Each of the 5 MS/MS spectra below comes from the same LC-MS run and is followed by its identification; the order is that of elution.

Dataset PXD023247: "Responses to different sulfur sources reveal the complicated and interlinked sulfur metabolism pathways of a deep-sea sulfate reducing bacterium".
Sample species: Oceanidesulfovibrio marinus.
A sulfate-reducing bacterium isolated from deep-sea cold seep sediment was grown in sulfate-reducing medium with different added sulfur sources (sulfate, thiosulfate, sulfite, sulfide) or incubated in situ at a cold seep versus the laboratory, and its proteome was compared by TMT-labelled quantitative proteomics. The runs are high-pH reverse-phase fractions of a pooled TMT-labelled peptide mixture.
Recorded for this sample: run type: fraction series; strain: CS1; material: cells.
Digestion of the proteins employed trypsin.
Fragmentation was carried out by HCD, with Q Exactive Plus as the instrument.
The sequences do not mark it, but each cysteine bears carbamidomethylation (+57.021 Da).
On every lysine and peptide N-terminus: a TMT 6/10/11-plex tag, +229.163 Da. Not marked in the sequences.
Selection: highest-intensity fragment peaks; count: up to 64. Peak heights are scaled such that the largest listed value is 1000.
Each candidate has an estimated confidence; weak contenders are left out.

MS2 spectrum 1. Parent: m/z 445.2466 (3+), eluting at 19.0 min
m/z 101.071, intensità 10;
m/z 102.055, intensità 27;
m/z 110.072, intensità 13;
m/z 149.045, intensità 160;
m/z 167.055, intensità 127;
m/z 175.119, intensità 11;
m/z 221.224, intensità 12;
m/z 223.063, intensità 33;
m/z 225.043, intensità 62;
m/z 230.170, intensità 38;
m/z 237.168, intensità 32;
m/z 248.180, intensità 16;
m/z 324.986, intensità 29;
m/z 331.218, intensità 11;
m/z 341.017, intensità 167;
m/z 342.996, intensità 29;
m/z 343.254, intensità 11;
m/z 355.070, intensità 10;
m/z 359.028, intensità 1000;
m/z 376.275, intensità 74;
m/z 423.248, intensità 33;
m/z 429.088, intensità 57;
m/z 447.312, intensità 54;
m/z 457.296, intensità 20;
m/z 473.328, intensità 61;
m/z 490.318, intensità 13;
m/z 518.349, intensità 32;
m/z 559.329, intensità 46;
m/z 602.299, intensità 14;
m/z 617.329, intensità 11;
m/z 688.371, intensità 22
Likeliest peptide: INCEDPK
Confidence in the match: good
Elemental formula: C51[13C]8H98N12[15N]2O18S | Intensity explained: 12% | Bond coverage: 5 of 6 | Neutral mass: 1332.718 Da | Order not fixed by the main ion series: E4-D5
Fragment annotation:
m/z 101.071, intensità 10 = ?;
m/z 102.055, intensità 27 = immonium E;
m/z 110.072, intensità 13 = ?;
m/z 149.045, intensità 160 = ?;
m/z 167.055, intensità 127 = ?;
m/z 175.119, intensità 11 = ?;
m/z 221.224, intensità 12 = ?;
m/z 223.063, intensità 33 = ?;
m/z 225.043, intensità 62 = ?;
m/z 230.170, intensità 38 = intact tag;
m/z 237.168, intensità 32 = y2^2;
m/z 248.180, intensità 16 = ?;
m/z 324.986, intensità 29 = ?;
m/z 331.218, intensità 11 = ?;
m/z 341.017, intensità 167 = ?;
m/z 342.996, intensità 29 = ?;
m/z 343.254, intensità 11 = b1;
m/z 355.070, intensità 10 = ?;
m/z 359.028, intensità 1000 = ?;
m/z 376.275, intensità 74 = y1;
m/z 423.248, intensità 33 = ?;
m/z 429.088, intensità 57 = ?;
m/z 447.312, intensità 54 = ?;
m/z 457.296, intensità 20 = b2;
m/z 473.328, intensità 61 = y2;
m/z 490.318, intensità 13 = ?;
m/z 518.349, intensità 32 = ?;
m/z 559.329, intensità 46 = ?;
m/z 602.299, intensità 14 = ?;
m/z 617.329, intensità 11 = b3;
m/z 688.371, intensità 22 = ?

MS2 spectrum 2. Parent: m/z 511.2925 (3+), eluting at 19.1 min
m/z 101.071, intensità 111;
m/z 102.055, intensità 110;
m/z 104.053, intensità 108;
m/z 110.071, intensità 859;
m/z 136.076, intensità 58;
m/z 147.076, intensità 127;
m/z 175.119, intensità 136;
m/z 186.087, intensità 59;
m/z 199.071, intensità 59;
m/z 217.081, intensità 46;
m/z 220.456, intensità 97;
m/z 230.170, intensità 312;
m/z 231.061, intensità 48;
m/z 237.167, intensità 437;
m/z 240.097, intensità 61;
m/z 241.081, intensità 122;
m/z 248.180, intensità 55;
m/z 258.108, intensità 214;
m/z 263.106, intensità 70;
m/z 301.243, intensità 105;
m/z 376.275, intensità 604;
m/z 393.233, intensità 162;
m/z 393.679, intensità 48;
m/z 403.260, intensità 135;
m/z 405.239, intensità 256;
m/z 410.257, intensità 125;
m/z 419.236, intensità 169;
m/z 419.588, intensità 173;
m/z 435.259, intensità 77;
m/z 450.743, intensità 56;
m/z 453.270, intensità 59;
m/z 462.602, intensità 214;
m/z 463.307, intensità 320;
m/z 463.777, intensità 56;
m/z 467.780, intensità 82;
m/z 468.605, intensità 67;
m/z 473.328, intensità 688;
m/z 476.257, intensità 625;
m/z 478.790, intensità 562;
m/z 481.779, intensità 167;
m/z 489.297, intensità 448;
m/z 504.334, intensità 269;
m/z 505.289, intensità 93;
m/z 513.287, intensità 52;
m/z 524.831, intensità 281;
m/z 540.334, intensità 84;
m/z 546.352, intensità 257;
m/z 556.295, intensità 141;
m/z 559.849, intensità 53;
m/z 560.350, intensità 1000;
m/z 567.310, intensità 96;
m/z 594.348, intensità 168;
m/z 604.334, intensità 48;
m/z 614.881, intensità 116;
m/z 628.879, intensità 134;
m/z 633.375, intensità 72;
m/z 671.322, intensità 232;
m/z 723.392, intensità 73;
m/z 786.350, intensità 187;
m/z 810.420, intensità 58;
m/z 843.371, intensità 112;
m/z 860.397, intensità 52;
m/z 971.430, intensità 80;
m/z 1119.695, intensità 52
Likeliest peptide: KVTFGGAHEQ
Confidence in the match: good
Elemental formula: C63[13C]8H112N16[15N]2O19 | Intensity explained: 28% | Bond coverage: 4 of 9 | Protein: CobW/HypB/UreG nucleotide-binding domain-containing protein (E8L03_11715, A0ABX6NH10) | Neutral mass: 1530.856 Da | Order not fixed by the main ion series: K1-G6
Fragment annotation:
m/z 101.071, intensità 111 = immonium Q;
m/z 102.055, intensità 110 = immonium E;
m/z 104.053, intensità 108 = ?;
m/z 110.071, intensità 859 = immonium H;
m/z 136.076, intensità 58 = ?;
m/z 147.076, intensità 127 = y1;
m/z 175.119, intensità 136 = ?;
m/z 186.087, intensità 59 = GGA internal;
m/z 199.071, intensità 59 = ?;
m/z 217.081, intensità 46 = ?;
m/z 220.456, intensità 97 = ?;
m/z 230.170, intensità 312 = intact tag;
m/z 231.061, intensità 48 = ?;
m/z 237.167, intensità 437 = ?;
m/z 240.097, intensità 61 = ?;
m/z 241.081, intensità 122 = ?;
m/z 248.180, intensità 55 = ?;
m/z 258.108, intensità 214 = y2-H2O;
m/z 263.106, intensità 70 = ?;
m/z 301.243, intensità 105 = ?;
m/z 376.275, intensità 604 = ?;
m/z 393.233, intensità 162 = ?;
m/z 393.679, intensità 48 = ?;
m/z 403.260, intensità 135 = ?;
m/z 405.239, intensità 256 = ?;
m/z 410.257, intensità 125 = ?;
m/z 419.236, intensità 169 = ?;
m/z 419.588, intensità 173 = ?;
m/z 435.259, intensità 77 = ?;
m/z 450.743, intensità 56 = ?;
m/z 453.270, intensità 59 = ?;
m/z 462.602, intensità 214 = ?;
m/z 463.307, intensità 320 = ?;
m/z 463.777, intensità 56 = ?;
m/z 467.780, intensità 82 = ?;
m/z 468.605, intensità 67 = ?;
m/z 473.328, intensità 688 = ?;
m/z 476.257, intensità 625 = ?;
m/z 478.790, intensità 562 = ?;
m/z 481.779, intensità 167 = ?;
m/z 489.297, intensità 448 = ?;
m/z 504.334, intensità 269 = ?;
m/z 505.289, intensità 93 = precursor-H2O^3;
m/z 513.287, intensità 52 = ?;
m/z 524.831, intensità 281 = b6^2;
m/z 540.334, intensità 84 = ?;
m/z 546.352, intensità 257 = ?;
m/z 556.295, intensità 141 = ?;
m/z 559.849, intensità 53 = ?;
m/z 560.350, intensità 1000 = b7^2;
m/z 567.310, intensità 96 = ?;
m/z 594.348, intensità 168 = ?;
m/z 604.334, intensità 48 = ?;
m/z 614.881, intensità 116 = ?;
m/z 628.879, intensità 134 = b8^2;
m/z 633.375, intensità 72 = ?;
m/z 671.322, intensità 232 = ?;
m/z 723.392, intensità 73 = ?;
m/z 786.350, intensità 187 = ?;
m/z 810.420, intensità 58 = ?;
m/z 843.371, intensità 112 = ?;
m/z 860.397, intensità 52 = ?;
m/z 971.430, intensità 80 = ?;
m/z 1119.695, intensità 52 = b7

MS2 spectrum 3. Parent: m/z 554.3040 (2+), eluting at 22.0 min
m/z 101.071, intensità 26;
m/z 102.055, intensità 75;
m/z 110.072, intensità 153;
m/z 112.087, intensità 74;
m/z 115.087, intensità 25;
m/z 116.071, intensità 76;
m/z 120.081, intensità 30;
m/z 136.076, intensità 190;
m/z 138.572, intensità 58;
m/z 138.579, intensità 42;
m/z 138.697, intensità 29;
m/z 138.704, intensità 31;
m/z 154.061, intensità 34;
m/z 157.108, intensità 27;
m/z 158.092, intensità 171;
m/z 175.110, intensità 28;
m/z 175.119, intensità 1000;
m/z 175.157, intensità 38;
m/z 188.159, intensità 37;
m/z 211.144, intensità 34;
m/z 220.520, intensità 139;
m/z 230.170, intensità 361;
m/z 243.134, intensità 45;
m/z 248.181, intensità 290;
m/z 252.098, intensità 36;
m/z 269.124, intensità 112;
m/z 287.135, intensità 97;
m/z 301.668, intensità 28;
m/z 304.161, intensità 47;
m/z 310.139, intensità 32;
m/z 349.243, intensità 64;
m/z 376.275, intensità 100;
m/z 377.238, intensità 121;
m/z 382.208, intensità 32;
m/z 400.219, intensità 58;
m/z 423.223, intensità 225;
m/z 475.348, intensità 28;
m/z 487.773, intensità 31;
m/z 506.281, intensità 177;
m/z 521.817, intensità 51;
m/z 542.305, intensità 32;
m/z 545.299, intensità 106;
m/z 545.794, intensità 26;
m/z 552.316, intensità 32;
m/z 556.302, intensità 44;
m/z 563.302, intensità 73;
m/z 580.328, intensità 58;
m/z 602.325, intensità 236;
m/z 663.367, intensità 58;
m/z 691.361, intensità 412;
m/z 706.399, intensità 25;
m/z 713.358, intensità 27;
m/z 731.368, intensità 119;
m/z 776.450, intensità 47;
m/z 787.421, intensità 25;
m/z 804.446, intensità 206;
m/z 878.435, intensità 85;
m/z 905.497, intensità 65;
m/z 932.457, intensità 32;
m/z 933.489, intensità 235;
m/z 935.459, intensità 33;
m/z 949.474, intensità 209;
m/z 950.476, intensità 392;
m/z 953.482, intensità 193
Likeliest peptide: FEGQLER
Confidence in the match: firm
Elemental formula: C46[13C]4H79N12[15N]O15 | Intensity explained: 57% | Bond coverage: 6 of 6 | Protein: DUF2207 domain-containing protein (DQK91_17735, A0A6P1ZFX4) | Neutral mass: 1106.593 Da | Order not fixed by the main ion series: none
Fragment annotation:
m/z 101.071, intensità 26 = immonium Q;
m/z 102.055, intensità 75 = immonium E;
m/z 110.072, intensità 153 = ?;
m/z 112.087, intensità 74 = immonium R-NH3;
m/z 115.087, intensità 25 = ?;
m/z 116.071, intensità 76 = ?;
m/z 120.081, intensità 30 = immonium F;
m/z 136.076, intensità 190 = ?;
m/z 138.572, intensità 58 = ?;
m/z 138.579, intensità 42 = ?;
m/z 138.697, intensità 29 = ?;
m/z 138.704, intensità 31 = ?;
m/z 154.061, intensità 34 = ?;
m/z 157.108, intensità 27 = y1-H2O;
m/z 158.092, intensità 171 = y1-NH3;
m/z 175.110, intensità 28 = ?;
m/z 175.119, intensità 1000 = y1;
m/z 175.157, intensità 38 = ?;
m/z 188.159, intensità 37 = ?;
m/z 211.144, intensità 34 = ?;
m/z 220.520, intensità 139 = ?;
m/z 230.170, intensità 361 = intact tag;
m/z 243.134, intensità 45 = LE internal;
m/z 248.181, intensità 290 = ?;
m/z 252.098, intensità 36 = ?;
m/z 269.124, intensità 112 = ?;
m/z 287.135, intensità 97 = y2-NH3;
m/z 301.668, intensità 28 = y5^2;
m/z 304.161, intensità 47 = y2;
m/z 310.139, intensità 32 = ?;
m/z 349.243, intensità 64 = a1;
m/z 376.275, intensità 100 = ?;
m/z 377.238, intensità 121 = b1;
m/z 382.208, intensità 32 = ?;
m/z 400.219, intensità 58 = y3-NH3;
m/z 423.223, intensità 225 = ?;
m/z 475.348, intensità 28 = ?;
m/z 487.773, intensità 31 = ?;
m/z 506.281, intensità 177 = b2;
m/z 521.817, intensità 51 = ?;
m/z 542.305, intensità 32 = ?;
m/z 545.299, intensità 106 = y4;
m/z 545.794, intensità 26 = precursor-NH3^2;
m/z 552.316, intensità 32 = ?;
m/z 556.302, intensità 44 = ?;
m/z 563.302, intensità 73 = b3;
m/z 580.328, intensità 58 = ?;
m/z 602.325, intensità 236 = y5;
m/z 663.367, intensità 58 = a4;
m/z 691.361, intensità 412 = b4;
m/z 706.399, intensità 25 = ?;
m/z 713.358, intensità 27 = y6-H2O;
m/z 731.368, intensità 119 = y6;
m/z 776.450, intensità 47 = a5;
m/z 787.421, intensità 25 = b5-NH3;
m/z 804.446, intensità 206 = b5;
m/z 878.435, intensità 85 = ?;
m/z 905.497, intensità 65 = a6;
m/z 932.457, intensità 32 = ?;
m/z 933.489, intensità 235 = b6;
m/z 935.459, intensità 33 = ?;
m/z 949.474, intensità 209 = ?;
m/z 950.476, intensità 392 = ?;
m/z 953.482, intensità 193 = ?

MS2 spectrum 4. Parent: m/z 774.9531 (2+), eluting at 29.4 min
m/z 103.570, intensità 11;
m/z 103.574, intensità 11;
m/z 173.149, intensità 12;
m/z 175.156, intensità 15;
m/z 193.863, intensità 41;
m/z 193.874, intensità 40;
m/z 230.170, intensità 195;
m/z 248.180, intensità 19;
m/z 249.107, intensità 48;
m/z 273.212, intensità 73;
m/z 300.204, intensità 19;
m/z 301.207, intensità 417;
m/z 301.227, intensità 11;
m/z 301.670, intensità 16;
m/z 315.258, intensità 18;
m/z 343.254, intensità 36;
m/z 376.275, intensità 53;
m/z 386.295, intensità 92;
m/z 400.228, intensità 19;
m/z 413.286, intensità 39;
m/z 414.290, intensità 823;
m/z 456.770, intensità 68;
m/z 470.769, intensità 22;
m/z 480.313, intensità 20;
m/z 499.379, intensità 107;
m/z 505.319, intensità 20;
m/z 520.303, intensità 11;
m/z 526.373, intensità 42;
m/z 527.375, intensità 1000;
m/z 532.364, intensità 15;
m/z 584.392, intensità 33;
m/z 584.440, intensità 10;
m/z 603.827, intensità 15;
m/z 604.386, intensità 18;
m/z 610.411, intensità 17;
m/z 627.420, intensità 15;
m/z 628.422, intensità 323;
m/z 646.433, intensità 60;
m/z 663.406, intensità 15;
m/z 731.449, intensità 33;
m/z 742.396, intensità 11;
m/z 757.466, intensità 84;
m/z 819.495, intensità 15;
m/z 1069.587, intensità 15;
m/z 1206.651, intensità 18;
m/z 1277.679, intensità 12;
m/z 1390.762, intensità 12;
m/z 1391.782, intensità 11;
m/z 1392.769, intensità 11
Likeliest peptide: LHSYGVMGVK
Confidence in the match: good
Elemental formula: C65[13C]8H119N15[15N]2O17S | Intensity explained: 10% | Bond coverage: 6 of 9 | Protein: Gamma-glutamyl phosphate reductase (proA, A0ABX6NCR7) | Neutral mass: 1547.892 Da | Order not fixed by the main ion series: S3-Y4, G5-V6, G8-V9
Fragment annotation:
m/z 103.570, intensità 11 = ?;
m/z 103.574, intensità 11 = ?;
m/z 173.149, intensità 12 = ?;
m/z 175.156, intensità 15 = ?;
m/z 193.863, intensità 41 = ?;
m/z 193.874, intensità 40 = ?;
m/z 230.170, intensità 195 = intact tag;
m/z 248.180, intensità 19 = ?;
m/z 249.107, intensità 48 = ?;
m/z 273.212, intensità 73 = ?;
m/z 300.204, intensità 19 = ?;
m/z 301.207, intensità 417 = ?;
m/z 301.227, intensità 11 = ?;
m/z 301.670, intensità 16 = ?;
m/z 315.258, intensità 18 = a1;
m/z 343.254, intensità 36 = b1;
m/z 376.275, intensità 53 = y1;
m/z 386.295, intensità 92 = ?;
m/z 400.228, intensità 19 = ?;
m/z 413.286, intensità 39 = ?;
m/z 414.290, intensità 823 = ?;
m/z 456.770, intensità 68 = ?;
m/z 470.769, intensità 22 = ?;
m/z 480.313, intensità 20 = b2;
m/z 499.379, intensità 107 = ?;
m/z 505.319, intensità 20 = ?;
m/z 520.303, intensità 11 = ?;
m/z 526.373, intensità 42 = ?;
m/z 527.375, intensità 1000 = ?;
m/z 532.364, intensità 15 = y3;
m/z 584.392, intensità 33 = ?;
m/z 584.440, intensità 10 = ?;
m/z 603.827, intensità 15 = y9^2;
m/z 604.386, intensità 18 = ?;
m/z 610.411, intensità 17 = ?;
m/z 627.420, intensità 15 = ?;
m/z 628.422, intensità 323 = ?;
m/z 646.433, intensità 60 = ?;
m/z 663.406, intensità 15 = y4;
m/z 731.449, intensità 33 = ?;
m/z 742.396, intensità 11 = ?;
m/z 757.466, intensità 84 = ?;
m/z 819.495, intensità 15 = y6;
m/z 1069.587, intensità 15 = y8;
m/z 1206.651, intensità 18 = y9;
m/z 1277.679, intensità 12 = ?;
m/z 1390.762, intensità 12 = ?;
m/z 1391.782, intensità 11 = ?;
m/z 1392.769, intensità 11 = ?

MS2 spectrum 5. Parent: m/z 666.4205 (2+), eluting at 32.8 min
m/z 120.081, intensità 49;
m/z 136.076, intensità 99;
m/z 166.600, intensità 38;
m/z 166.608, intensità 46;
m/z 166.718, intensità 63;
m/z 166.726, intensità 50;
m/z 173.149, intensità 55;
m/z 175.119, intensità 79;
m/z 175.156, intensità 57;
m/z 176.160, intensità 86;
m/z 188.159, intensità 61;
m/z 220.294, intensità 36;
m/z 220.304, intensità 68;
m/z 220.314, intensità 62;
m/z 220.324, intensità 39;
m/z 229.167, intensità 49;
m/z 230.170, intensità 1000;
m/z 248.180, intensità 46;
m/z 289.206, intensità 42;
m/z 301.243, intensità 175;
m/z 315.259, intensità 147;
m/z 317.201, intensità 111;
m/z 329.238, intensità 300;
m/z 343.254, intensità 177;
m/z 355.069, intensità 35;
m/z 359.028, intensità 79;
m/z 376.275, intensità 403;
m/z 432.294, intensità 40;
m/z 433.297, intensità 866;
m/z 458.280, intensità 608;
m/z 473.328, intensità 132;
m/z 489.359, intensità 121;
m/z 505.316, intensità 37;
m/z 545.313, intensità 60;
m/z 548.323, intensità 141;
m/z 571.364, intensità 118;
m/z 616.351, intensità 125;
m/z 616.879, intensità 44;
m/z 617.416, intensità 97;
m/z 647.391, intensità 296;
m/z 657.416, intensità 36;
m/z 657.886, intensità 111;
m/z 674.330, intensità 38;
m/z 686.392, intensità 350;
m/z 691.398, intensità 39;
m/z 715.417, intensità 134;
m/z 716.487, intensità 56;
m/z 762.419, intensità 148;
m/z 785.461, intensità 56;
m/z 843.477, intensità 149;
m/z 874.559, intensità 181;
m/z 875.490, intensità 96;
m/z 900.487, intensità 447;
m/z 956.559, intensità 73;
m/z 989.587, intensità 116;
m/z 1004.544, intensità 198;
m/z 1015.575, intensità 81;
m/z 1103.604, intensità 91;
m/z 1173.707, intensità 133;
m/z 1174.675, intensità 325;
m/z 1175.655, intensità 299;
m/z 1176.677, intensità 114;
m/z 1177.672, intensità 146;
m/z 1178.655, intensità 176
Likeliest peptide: IDSAVQIK
Confidence in the match: firm
Elemental formula: C54[13C]8H108N12[15N]2O17 | Intensity explained: 36% | Bond coverage: 7 of 7 | Neutral mass: 1330.826 Da | Order not fixed by the main ion series: none
Fragment annotation:
m/z 120.081, intensità 49 = ?;
m/z 136.076, intensità 99 = ?;
m/z 166.600, intensità 38 = ?;
m/z 166.608, intensità 46 = ?;
m/z 166.718, intensità 63 = ?;
m/z 166.726, intensità 50 = ?;
m/z 173.149, intensità 55 = ?;
m/z 175.119, intensità 79 = ?;
m/z 175.156, intensità 57 = ?;
m/z 176.160, intensità 86 = ?;
m/z 188.159, intensità 61 = ?;
m/z 220.294, intensità 36 = ?;
m/z 220.304, intensità 68 = ?;
m/z 220.314, intensità 62 = ?;
m/z 220.324, intensità 39 = ?;
m/z 229.167, intensità 49 = ?;
m/z 230.170, intensità 1000 = intact tag;
m/z 248.180, intensità 46 = ?;
m/z 289.206, intensità 42 = ?;
m/z 301.243, intensità 175 = ?;
m/z 315.259, intensità 147 = a1;
m/z 317.201, intensità 111 = ?;
m/z 329.238, intensità 300 = ?;
m/z 343.254, intensità 177 = b1;
m/z 355.069, intensità 35 = ?;
m/z 359.028, intensità 79 = ?;
m/z 376.275, intensità 403 = y1;
m/z 432.294, intensità 40 = ?;
m/z 433.297, intensità 866 = ?;
m/z 458.280, intensità 608 = b2;
m/z 473.328, intensità 132 = ?;
m/z 489.359, intensità 121 = y2;
m/z 505.316, intensità 37 = ?;
m/z 545.313, intensità 60 = b3;
m/z 548.323, intensità 141 = ?;
m/z 571.364, intensità 118 = ?;
m/z 616.351, intensità 125 = b4;
m/z 616.879, intensità 44 = ?;
m/z 617.416, intensità 97 = y3;
m/z 647.391, intensità 296 = ?;
m/z 657.416, intensità 36 = precursor-H2O^2;
m/z 657.886, intensità 111 = ?;
m/z 674.330, intensità 38 = ?;
m/z 686.392, intensità 350 = ?;
m/z 691.398, intensità 39 = ?;
m/z 715.417, intensità 134 = b5;
m/z 716.487, intensità 56 = y4;
m/z 762.419, intensità 148 = ?;
m/z 785.461, intensità 56 = ?;
m/z 843.477, intensità 149 = b6;
m/z 874.559, intensità 181 = y6;
m/z 875.490, intensità 96 = ?;
m/z 900.487, intensità 447 = ?;
m/z 956.559, intensità 73 = b7;
m/z 989.587, intensità 116 = y7;
m/z 1004.544, intensità 198 = ?;
m/z 1015.575, intensità 81 = ?;
m/z 1103.604, intensità 91 = ?;
m/z 1173.707, intensità 133 = ?;
m/z 1174.675, intensità 325 = ?;
m/z 1175.655, intensità 299 = ?;
m/z 1176.677, intensità 114 = ?;
m/z 1177.672, intensità 146 = ?;
m/z 1178.655, intensità 176 = ?
Probably co-isolated: VELDVDGK, charge 2, m/z 666.89; its peaks: y2 = 433.297, y3 = 548.323, b3 = 571.364, y4 = 647.391, b4 = 686.392, y5 = 762.419, b5 = 785.461, b6 = 900.487, y7 = 1004.544